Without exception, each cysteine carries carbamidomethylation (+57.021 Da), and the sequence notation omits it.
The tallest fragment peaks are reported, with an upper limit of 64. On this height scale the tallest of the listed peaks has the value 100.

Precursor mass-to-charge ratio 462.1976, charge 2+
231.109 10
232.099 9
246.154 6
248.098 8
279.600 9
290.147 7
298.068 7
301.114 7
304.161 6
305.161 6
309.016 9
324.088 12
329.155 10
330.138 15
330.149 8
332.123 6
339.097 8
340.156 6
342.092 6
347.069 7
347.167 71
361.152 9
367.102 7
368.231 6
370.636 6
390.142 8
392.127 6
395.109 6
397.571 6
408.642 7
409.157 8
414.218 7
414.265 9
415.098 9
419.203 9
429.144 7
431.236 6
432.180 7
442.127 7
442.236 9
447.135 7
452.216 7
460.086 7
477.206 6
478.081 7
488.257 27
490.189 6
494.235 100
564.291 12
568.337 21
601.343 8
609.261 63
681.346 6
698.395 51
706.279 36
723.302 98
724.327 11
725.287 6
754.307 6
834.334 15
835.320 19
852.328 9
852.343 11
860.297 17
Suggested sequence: AENDFGDR - 0.99
Modifications: none
Calculated monoisotopic mass: 922.3781 Da
Error: +2.8 ppm
Intensity explained: 48%
Protein: MA superfamily peptidase (CCNA_01122, A0A0H3C6I6)
Residues: 340-347
Taxon: Caulobacter vibrioides
Identified fragments: 290.147 is y2 | 329.155 is y3-H2O | 330.138 is y3-NH3 | 347.167 is y3 | 477.206 is y4-NH3 | 494.235 is y4 | 609.261 is y5 | 706.279 is y6-NH3 | 723.302 is y6 | 834.334 is y7-H2O | 835.320 is y7-NH3 | 852.343 is y7

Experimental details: Origin (species): Caulobacter vibrioides NA1000. Digestion enzyme: trypsin. MS used: timsTOF Pro.